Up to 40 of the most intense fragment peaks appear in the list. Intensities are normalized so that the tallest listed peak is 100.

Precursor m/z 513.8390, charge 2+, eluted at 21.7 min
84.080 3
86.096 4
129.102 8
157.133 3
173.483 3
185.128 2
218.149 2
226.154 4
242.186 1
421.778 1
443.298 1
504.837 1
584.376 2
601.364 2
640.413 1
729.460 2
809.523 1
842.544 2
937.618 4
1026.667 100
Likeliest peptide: ALLKASPKKA, near certain
PTMs: none | Chemical formula: C47H87N13O12 | Monoisotopic mass: 1025.6597 Da | Precursor error: +3.6 ppm | Matched intensity: 87% | Cleavages seen: 6 of 9 | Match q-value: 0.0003 | Stretches of unproven order: A1-L2, A5-S6, P7-K8
Assigned peaks:
84.080 3 immonium K-NH3
86.096 4 immonium L/I
129.102 8 ?
157.133 3 a2
173.483 3 ?
185.128 2 b2
218.149 2 y2
226.154 4 ?
242.186 1 ?
421.778 1 y8²⁺
443.298 1 y4
504.837 1 ?
584.376 2 b6
601.364 2 y6
640.413 1 ?
729.460 2 y7
809.523 1 b8
842.544 2 y8
937.618 4 b9
1026.667 100 p

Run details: This one is from Homo sapiens. HLA-I complexes from SK-N-MC/HLA-A*02:01 cells were immunoprecipitated (bb7.2 then w6/32) and acid-eluted. Peptides were fractionated on monolithic C18 RP-HPLC into pools, then analysed label-free on an Orbitrap Fusion. Conditions of this sample: run type: fraction series; strain: SK-N-MC expressing HLA-A*02:01; material: cells; health: Ewing sarcoma; treatment: untreated; extract: HLA class I peptides (bb7.2 immunoprecipitation); fraction: 1. No protease was added before measurement. Measurements were performed with Orbitrap Fusion as the instrument.